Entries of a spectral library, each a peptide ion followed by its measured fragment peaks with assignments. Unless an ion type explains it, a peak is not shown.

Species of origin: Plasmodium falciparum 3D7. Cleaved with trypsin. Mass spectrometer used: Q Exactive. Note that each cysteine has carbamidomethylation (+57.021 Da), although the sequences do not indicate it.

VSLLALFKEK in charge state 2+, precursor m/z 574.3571
1. mz = 84.045 i = 23 label = immonium E-H2O
2. mz = 84.081 i = 121 label = immonium K-NH3
3. mz = 86.097 i = 999 label = immonium L/I
4. mz = 120.081 i = 105 label = immonium F
5. mz = 129.102 i = 217 label = y1-H2O
6. mz = 130.086 i = 53 label = y1-NH3
7. mz = 147.113 i = 84 label = y1
8. mz = 159.113 i = 92 label = a2
9. mz = 169.097 i = 29 label = b2-H2O
10. mz = 185.128 i = 30 label = int LA
11. mz = 187.108 i = 130 label = b2
12. mz = 199.180 i = 106 label = int LL-CO
13. mz = 227.175 i = 46 label = int LL
14. mz = 258.145 i = 45 label = y2-H2O
15. mz = 276.155 i = 28 label = y2
16. mz = 276.171 i = 75 label = int FK
17. mz = 282.181 i = 170 label = b3-H2O
18. mz = 298.212 i = 45 label = int LLA
19. mz = 300.192 i = 34 label = b3
20. mz = 314.207 i = 30 label = int SLL
21. mz = 385.245 i = 28 label = int SLLA
22. mz = 404.250 i = 63 label = y3
23. mz = 551.319 i = 77 label = y4
24. mz = 664.403 i = 77 label = y5
25. mz = 735.440 i = 186 label = y6
26. mz = 848.524 i = 132 label = y7
27. mz = 961.606 i = 37 label = y8
28. mz = 1048.642 i = 33 label = y9
Certainty: 99%

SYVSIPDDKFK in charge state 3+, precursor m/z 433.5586
1. mz = 120.081 i = 434 label = immonium F
2. mz = 129.102 i = 605 label = y1-H2O
3. mz = 130.086 i = 139 label = y1-NH3
4. mz = 136.076 i = 605 label = immonium Y
5. mz = 147.113 i = 185 label = y1
6. mz = 169.097 i = 36 label = int VS-H2O
7. mz = 173.128 i = 339 label = int SI-CO
8. mz = 183.113 i = 24 label = int SI-H2O
9. mz = 185.092 i = 29 label = int PD-CO
10. mz = 187.108 i = 115 label = int VS
11. mz = 201.123 i = 91 label = int SI
12. mz = 213.087 i = 51 label = int PD
13. mz = 223.107 i = 999 label = a2
14. mz = 244.129 i = 62 label = int DK
15. mz = 251.102 i = 171 label = b2
16. mz = 276.170 i = 28 label = y2-H2O
17. mz = 294.181 i = 65 label = y2
18. mz = 328.113 i = 85 label = int PDD
19. mz = 350.170 i = 21 label = b3
20. mz = 422.276 i = 42 label = y3
21. mz = 456.208 i = 109 label = int PDDK
22. mz = 537.303 i = 57 label = y4
23. mz = 603.276 i = 69 label = int PDDKF
24. mz = 652.330 i = 50 label = y5
25. mz = 731.373 i = 28 label = y6-H2O
26. mz = 749.382 i = 394 label = y6
27. mz = 949.498 i = 26 label = y8
Certainty: 99%

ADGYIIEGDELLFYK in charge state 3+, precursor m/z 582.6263
1. mz = 129.102 i = 350 label = y1-H2O
2. mz = 130.086 i = 242 label = y1-NH3
3. mz = 136.076 i = 999 label = immonium Y
4. mz = 147.113 i = 500 label = y1
5. mz = 159.076 i = 121 label = a2
6. mz = 187.071 i = 240 label = b2
7. mz = 244.093 i = 361 label = b3
8. mz = 284.088 i = 180 label = int EGD-H2O
9. mz = 292.165 i = 109 label = y2-H2O
10. mz = 300.155 i = 97 label = int IEG
11. mz = 302.098 i = 240 label = int EGD
12. mz = 310.176 i = 787 label = y2
13. mz = 334.176 i = 229 label = int GYI
14. mz = 336.119 i = 414 label = int DGY
15. mz = 358.160 i = 155 label = int DEL
16. mz = 379.161 i = 738 label = a4
17. mz = 389.145 i = 134 label = b4-H2O
18. mz = 407.156 i = 507 label = b4
19. mz = 415.182 i = 214 label = int IEGD
20. mz = 449.202 i = 211 label = int DGYI
21. mz = 457.244 i = 828 label = y3
22. mz = 492.245 i = 389 label = a5
23. mz = 502.229 i = 94 label = b5-H2O
24. mz = 520.240 i = 325 label = b5
25. mz = 570.329 i = 598 label = y4
26. mz = 683.413 i = 280 label = y5
27. mz = 812.455 i = 153 label = y6
28. mz = 927.484 i = 93 label = y7
29. mz = 984.503 i = 295 label = y8
30. mz = 1113.555 i = 277 label = y9
Certainty: 99%

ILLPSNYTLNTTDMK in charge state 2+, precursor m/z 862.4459
1. mz = 129.102 i = 440 label = y1-H2O
2. mz = 130.086 i = 127 label = y1-NH3
3. mz = 136.075 i = 455 label = immonium Y
4. mz = 147.113 i = 182 label = y1
5. mz = 157.097 i = 117 label = int PS-CO
6. mz = 183.149 i = 117 label = int LP-CO
7. mz = 185.092 i = 142 label = int PS
8. mz = 187.144 i = 128 label = int TL-CO
9. mz = 199.180 i = 843 label = a2
10. mz = 202.082 i = 77 label = int SN
11. mz = 211.144 i = 91 label = int LP
12. mz = 215.139 i = 94 label = int TL
13. mz = 227.175 i = 999 label = b2
14. mz = 228.134 i = 73 label = int LN
15. mz = 278.153 i = 163 label = y2
16. mz = 281.124 i = 89 label = int PSN-H2O
17. mz = 299.134 i = 196 label = int PSN
18. mz = 462.198 i = 69 label = int PSNY
19. mz = 494.227 i = 88 label = y4
20. mz = 595.275 i = 106 label = y5
21. mz = 709.318 i = 184 label = y6
22. mz = 822.401 i = 182 label = y7
23. mz = 923.449 i = 272 label = y8
24. mz = 1086.513 i = 154 label = y9
25. mz = 1200.556 i = 119 label = y10
26. mz = 1287.587 i = 218 label = y11
27. mz = 1384.639 i = 596 label = y12
Certainty: 99%

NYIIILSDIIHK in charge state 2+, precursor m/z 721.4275
1. mz = 110.072 i = 226 label = immonium H
2. mz = 129.103 i = 288 label = y1-H2O
3. mz = 130.087 i = 70 label = y1-NH3
4. mz = 136.076 i = 412 label = immonium Y
5. mz = 147.113 i = 98 label = y1
6. mz = 201.124 i = 59 label = int LS
7. mz = 249.161 i = 39 label = int YI-CO
8. mz = 250.120 i = 999 label = a2
9. mz = 251.151 i = 89 label = int IH
10. mz = 261.088 i = 31 label = b2-NH3
11. mz = 266.162 i = 203 label = y2-H2O
12. mz = 277.156 i = 41 label = int YI
13. mz = 278.115 i = 703 label = b2
14. mz = 284.173 i = 401 label = y2
15. mz = 316.152 i = 75 label = int LSD
16. mz = 340.261 i = 55 label = int III
17. mz = 363.204 i = 50 label = a3
18. mz = 373.189 i = 71 label = b3-H2O
19. mz = 391.199 i = 797 label = b3
20. mz = 397.258 i = 128 label = y3
21. mz = 429.236 i = 102 label = int ILSD
22. mz = 504.285 i = 135 label = b4
23. mz = 510.342 i = 77 label = y4
24. mz = 617.370 i = 32 label = b5
25. mz = 625.370 i = 42 label = y5
26. mz = 655.406 i = 113 label = y11-H2O(2+)
27. mz = 712.402 i = 185 label = y6
28. mz = 825.487 i = 229 label = y7
29. mz = 938.572 i = 306 label = y8
30. mz = 1033.647 i = 32 label = y9-H2O
31. mz = 1051.657 i = 316 label = y9
32. mz = 1164.742 i = 109 label = y10
Certainty: 99%